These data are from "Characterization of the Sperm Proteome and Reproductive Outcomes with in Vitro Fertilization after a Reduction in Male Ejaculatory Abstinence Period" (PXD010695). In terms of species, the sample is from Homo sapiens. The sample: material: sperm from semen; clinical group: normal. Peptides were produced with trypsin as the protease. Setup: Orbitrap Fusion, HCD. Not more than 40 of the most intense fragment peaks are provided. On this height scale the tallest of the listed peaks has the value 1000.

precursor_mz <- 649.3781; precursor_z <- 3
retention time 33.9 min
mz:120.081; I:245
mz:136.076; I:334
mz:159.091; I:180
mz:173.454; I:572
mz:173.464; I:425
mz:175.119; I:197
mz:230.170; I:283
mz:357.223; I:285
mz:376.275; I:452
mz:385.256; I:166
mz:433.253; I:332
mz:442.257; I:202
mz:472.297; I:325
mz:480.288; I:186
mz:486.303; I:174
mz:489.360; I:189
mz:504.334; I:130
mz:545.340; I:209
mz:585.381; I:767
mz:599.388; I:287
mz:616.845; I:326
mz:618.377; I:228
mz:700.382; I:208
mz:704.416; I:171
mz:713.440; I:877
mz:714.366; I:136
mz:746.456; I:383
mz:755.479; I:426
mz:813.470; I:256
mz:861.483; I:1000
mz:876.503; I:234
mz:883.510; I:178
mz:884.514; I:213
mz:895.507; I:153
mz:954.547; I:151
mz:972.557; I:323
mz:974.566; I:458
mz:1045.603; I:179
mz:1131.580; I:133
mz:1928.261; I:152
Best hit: [TMT6plex]-ELIQTSALN[Deamidated]FLTPLR - 99%
Modified residues: a TMT 6/10/11-plex tag on the N-terminus and deamidation on N9
Mass error: +1.9 ppm
Share of listed intensity explained: 49%
Bond coverage: 11 of 14
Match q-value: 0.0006
Protein's organism: Homo sapiens
Neutral mass: 1945.112 Da
Order taken from the database: E1-L2, T5-S6, P13-L14
Marked peaks: y1 (175.12), y3 (385.26), y4 (486.30), y5 (599.39), y6 (746.46), y7 (861.48), y8 (974.57), y9 (1045.60), b2 (472.30), b3 (585.38), b4 (713.44), b7 (972.56), b6-H2O (883.51), b7-H2O (954.55), imm(F) (120.08), cleaved tag (230.17)